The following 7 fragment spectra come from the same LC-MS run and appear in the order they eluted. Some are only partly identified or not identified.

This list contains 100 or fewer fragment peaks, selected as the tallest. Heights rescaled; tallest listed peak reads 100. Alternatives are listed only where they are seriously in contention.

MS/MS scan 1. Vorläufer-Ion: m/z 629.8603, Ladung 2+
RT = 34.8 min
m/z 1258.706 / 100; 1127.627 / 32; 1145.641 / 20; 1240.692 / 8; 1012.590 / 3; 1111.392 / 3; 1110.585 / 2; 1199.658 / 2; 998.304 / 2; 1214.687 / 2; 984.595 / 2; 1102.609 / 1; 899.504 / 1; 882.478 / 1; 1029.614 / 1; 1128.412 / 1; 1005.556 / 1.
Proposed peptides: {"RPRISTSTLDL": "almost certain"}
Organism: Homo sapiens
Residues whose order the peaks leave open: R3-T8, D10-L11
Matched peaks: 882.478 (b8-NH3), 899.504 (b8), 984.595 (a9), 1005.556 (y9), 1012.590 (b9), 1102.609 (y10), 1110.585 (b10-NH3), 1258.706 (precursor)

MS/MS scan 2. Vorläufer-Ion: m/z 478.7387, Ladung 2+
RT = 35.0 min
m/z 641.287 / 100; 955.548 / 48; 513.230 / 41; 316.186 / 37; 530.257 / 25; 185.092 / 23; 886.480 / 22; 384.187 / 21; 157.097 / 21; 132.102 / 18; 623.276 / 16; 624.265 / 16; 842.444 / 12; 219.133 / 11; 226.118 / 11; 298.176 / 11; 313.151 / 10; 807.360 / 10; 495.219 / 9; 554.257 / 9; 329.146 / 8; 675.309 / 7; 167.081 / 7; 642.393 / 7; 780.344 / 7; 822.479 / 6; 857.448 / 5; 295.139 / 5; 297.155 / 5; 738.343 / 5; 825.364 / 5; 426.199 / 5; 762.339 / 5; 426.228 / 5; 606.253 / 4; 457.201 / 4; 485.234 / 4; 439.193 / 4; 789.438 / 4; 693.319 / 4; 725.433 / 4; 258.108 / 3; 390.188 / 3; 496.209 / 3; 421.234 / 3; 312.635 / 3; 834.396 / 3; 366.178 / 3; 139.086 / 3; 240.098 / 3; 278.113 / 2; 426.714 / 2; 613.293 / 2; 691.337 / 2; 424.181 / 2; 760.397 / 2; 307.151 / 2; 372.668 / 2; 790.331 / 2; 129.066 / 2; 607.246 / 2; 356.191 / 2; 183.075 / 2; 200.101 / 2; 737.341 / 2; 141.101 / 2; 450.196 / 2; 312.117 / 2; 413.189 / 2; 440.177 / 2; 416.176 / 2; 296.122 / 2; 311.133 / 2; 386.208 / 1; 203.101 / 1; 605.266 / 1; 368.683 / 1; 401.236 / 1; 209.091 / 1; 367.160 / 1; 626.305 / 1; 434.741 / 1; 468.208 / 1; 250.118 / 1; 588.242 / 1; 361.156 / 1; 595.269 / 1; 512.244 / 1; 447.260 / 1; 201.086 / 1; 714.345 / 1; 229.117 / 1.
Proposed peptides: {"SPQAEQPSL": "highly likely"}
Organism: Homo sapiens
Residues whose order the peaks leave open: S1-P2
Matched peaks: 132.102 (y1), 157.097 (a2), 167.081 (b2-H2O), 183.075 (internal AE-H2O), 185.092 (b2), 200.101 (internal QA), 201.086 (internal AE), 219.133 (y2), 226.118 (internal PQ), 240.098 (internal EQ-H2O), 258.108 (internal EQ), 295.139 (b3-H2O), 296.122 (b3-NH3), 297.155 (internal PQA), 298.176 (y3-H2O), 311.133 (internal QAE-H2O), 313.151 (b3), 316.186 (y3), 329.146 (internal QAE), 356.191 (a4), 366.178 (b4-H2O), 367.160 (b4-NH3), 384.187 (b4), 426.199 (internal PQAE), 457.201 (internal QAEQ), 485.234 (a5), 495.219 (b5-H2O), 513.230 (b5), 554.257 (internal PQAEQ), 613.293 (a6), 623.276 (b6-H2O), 624.265 (b6-NH3), 641.287 (b6), 738.343 (b7), 807.360 (b8-H2O), 825.364 (b8)

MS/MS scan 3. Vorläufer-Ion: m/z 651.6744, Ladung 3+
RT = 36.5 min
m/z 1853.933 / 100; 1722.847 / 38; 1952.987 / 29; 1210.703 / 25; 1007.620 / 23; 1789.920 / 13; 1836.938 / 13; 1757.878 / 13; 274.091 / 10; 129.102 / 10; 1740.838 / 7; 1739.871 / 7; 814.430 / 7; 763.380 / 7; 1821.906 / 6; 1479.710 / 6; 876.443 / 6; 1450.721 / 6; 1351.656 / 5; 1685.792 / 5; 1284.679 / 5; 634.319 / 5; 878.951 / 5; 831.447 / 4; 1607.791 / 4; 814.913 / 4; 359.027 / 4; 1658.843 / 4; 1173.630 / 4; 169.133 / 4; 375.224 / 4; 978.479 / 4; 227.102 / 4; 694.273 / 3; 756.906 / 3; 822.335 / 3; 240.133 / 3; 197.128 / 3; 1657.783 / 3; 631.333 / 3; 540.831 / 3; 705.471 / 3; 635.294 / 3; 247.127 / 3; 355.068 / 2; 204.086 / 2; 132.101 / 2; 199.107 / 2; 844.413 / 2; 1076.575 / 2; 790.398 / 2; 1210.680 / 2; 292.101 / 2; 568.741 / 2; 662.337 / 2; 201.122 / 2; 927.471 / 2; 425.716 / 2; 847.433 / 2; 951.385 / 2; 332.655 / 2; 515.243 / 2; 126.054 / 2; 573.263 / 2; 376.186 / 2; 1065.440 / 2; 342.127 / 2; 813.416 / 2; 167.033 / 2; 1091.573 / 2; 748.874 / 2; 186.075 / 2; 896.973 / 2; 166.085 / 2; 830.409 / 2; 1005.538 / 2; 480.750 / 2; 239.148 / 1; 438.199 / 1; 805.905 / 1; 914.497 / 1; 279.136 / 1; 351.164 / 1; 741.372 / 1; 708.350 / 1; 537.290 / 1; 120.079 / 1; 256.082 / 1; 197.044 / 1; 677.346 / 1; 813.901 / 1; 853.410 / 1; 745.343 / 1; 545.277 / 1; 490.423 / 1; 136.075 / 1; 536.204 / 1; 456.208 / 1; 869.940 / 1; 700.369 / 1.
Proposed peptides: {"VPEDGHKVIM[Oxidation]SLQQKDL": "almost certain"}
Organism: Homo sapiens
Residues whose order the peaks leave open: G5-K7, S11-L12
Matched peaks: 132.101 (y1), 169.133 (a2), 197.128 (b2), 247.127 (y2), 342.127 (internal PED), 375.224 (y3), 480.750 (y8-H2O++), 536.204 (internal PEDGH), 537.290 (y9-H2O++), 631.333 (y5), 756.906 (y13++), 763.380 (b7), 805.905 (y14-NH3++), 814.430 (y14++), 831.447 (y7), 844.413 (b8-H2O), 869.940 (y15-H2O++), 878.951 (y15++), 927.471 (y16++), 978.479 (y8), 1091.573 (y9), 1173.630 (y10-NH3), 1450.721 (b13), 1739.871 (y15-NH3), 1821.906 (b16), 1836.938 (y16-NH3), 1853.933 (y16)

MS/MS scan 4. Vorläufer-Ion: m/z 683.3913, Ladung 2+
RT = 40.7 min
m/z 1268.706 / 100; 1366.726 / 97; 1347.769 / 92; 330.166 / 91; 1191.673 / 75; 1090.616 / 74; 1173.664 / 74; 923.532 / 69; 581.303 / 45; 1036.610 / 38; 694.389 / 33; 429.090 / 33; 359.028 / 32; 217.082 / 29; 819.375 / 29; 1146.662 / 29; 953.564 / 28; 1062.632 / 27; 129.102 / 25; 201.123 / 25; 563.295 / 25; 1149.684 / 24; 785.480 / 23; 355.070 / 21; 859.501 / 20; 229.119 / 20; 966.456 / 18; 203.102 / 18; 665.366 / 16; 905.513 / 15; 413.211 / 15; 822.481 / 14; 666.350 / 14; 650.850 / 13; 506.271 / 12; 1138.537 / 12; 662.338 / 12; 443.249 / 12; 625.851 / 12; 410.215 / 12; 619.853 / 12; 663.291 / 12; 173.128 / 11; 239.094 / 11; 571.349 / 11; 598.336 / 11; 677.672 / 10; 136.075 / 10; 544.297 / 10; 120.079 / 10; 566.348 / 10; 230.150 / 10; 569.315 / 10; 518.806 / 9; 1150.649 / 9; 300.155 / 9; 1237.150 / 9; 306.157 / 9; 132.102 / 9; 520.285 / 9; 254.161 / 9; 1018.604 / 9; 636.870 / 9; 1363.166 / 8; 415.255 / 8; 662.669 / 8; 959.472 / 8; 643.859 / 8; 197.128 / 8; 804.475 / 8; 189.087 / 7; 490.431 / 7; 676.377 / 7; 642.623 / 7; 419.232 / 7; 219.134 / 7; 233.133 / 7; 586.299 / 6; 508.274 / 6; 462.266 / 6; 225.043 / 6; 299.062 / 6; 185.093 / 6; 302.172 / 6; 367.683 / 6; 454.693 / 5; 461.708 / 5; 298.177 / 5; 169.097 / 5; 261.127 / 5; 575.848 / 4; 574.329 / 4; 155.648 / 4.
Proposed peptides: {"TDLLTKLPAHTVG": "almost certain"}
Organism: Homo sapiens
Residues whose order the peaks leave open: T1-D2, P8-A9, V12-G13
Matched peaks: 169.097 (internal PA), 173.128 (internal TV-CO), 189.087 (a2), 201.123 (internal TV), 217.082 (b2), 229.119 (internal DL), 230.150 (internal TK), 302.172 (a3), 306.157 (internal PAH), 330.166 (b3), 413.211 (y4), 415.255 (a4), 443.249 (b4), 462.266 (y9++), 506.271 (internal PAHTV), 518.806 (y10++), 544.297 (b5), 563.295 (y6-H2O), 566.348 (y11-H2O++), 581.303 (y6), 636.870 (b12-H2O++), 676.377 (y7-H2O), 694.389 (y7), 785.480 (b7), 804.475 (y8-H2O), 822.481 (y8), 905.513 (y9-H2O), 923.532 (y9), 953.564 (b9), 1018.604 (y10-H2O), 1036.610 (y10), 1062.632 (a10), 1090.616 (b10), 1149.684 (y11), 1173.664 (b11-H2O), 1191.673 (b11)

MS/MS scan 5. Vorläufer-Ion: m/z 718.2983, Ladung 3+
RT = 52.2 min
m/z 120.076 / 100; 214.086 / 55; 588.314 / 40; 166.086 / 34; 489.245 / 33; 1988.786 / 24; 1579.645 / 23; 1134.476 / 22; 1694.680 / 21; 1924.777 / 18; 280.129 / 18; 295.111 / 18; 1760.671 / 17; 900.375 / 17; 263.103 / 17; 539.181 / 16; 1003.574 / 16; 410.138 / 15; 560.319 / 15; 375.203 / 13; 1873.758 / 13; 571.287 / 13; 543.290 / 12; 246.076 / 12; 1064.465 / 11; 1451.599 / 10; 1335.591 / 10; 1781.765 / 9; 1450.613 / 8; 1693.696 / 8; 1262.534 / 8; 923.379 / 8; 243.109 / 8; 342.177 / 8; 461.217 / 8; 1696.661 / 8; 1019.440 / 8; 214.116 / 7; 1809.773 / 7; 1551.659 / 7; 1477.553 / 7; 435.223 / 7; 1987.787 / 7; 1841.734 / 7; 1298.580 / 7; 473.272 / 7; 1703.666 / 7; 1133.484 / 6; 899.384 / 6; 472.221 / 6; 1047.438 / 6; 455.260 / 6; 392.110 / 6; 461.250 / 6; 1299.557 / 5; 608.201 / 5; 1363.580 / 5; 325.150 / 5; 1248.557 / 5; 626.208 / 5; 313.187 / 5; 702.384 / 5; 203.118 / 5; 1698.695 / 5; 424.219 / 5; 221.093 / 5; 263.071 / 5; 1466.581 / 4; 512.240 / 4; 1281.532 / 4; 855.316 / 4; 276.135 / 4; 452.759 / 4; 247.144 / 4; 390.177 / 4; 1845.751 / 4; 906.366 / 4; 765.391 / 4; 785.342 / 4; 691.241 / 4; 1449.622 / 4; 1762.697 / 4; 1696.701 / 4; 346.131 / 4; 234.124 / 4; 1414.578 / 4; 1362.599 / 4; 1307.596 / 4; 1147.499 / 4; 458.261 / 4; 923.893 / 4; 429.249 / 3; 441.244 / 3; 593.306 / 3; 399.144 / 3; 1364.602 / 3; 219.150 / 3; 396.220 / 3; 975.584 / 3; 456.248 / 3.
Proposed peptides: unknown

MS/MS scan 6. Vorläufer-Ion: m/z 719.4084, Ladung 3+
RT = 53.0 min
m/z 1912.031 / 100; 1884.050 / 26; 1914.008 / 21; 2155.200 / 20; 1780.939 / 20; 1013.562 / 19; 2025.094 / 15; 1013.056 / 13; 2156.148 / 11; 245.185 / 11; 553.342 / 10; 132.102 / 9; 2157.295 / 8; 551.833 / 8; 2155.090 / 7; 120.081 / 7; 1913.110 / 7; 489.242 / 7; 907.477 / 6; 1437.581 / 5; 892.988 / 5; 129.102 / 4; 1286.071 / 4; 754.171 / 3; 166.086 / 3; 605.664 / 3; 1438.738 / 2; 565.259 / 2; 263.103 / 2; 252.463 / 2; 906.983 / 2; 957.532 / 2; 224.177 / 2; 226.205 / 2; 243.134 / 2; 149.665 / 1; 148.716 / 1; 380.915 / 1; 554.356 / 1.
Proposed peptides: none found

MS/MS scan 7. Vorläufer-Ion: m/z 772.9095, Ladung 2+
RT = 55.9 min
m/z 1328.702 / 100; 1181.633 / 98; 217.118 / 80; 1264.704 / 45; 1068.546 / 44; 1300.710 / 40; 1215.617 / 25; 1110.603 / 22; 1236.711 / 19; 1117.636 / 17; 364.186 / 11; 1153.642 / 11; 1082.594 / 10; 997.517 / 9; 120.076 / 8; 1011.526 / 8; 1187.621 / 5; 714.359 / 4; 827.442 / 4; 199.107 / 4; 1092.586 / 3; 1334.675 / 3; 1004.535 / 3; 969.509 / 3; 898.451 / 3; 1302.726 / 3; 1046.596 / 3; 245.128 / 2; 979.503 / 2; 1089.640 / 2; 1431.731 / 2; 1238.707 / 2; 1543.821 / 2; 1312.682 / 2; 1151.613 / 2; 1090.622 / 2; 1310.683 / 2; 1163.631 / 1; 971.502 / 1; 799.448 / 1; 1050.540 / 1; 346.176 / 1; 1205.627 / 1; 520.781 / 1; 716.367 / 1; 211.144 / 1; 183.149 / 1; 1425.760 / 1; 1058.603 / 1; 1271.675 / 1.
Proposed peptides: {"IPEM[Oxidation]ARLPSVAFPT": "almost certain"}
Organism: Homo sapiens
Residues whose order the peaks leave open: A5-R6, P8-S9
Matched peaks: 183.149 (a2), 199.107 (y2-H2O), 211.144 (b2), 217.118 (y2), 245.128 (internal FP), 346.176 (y3-H2O), 364.186 (y3), 714.359 (b6), 716.367 (y13++), 799.448 (a7), 827.442 (b7), 1011.526 (b9), 1046.596 (b10-CH4SO), 1058.603 (y10), 1092.586 (b10-H2O), 1110.603 (b10), 1117.636 (b11-CH4SO), 1153.642 (a11), 1163.631 (b11-H2O), 1181.633 (b11), 1187.621 (y11-H2O), 1205.627 (y11), 1264.704 (b12-CH4SO), 1300.710 (a12), 1310.683 (b12-H2O), 1328.702 (b12), 1334.675 (y12), 1425.760 (b13), 1431.731 (y13)

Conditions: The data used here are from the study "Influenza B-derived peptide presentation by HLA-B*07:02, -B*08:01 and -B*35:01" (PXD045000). Origin (species): Homo sapiens. The sample: strain: C1R.B*07:02; material: B-lymphoblastoid cells; genotype: transfected with HLA-B*07:02; treatment: uninfected; extract: HLA class I peptides immunopurified with W6/32 antibody; fraction: pool 8. The analysis was done without digesting the sample with a protease. The experiment used Q Exactive as its mass spectrometer.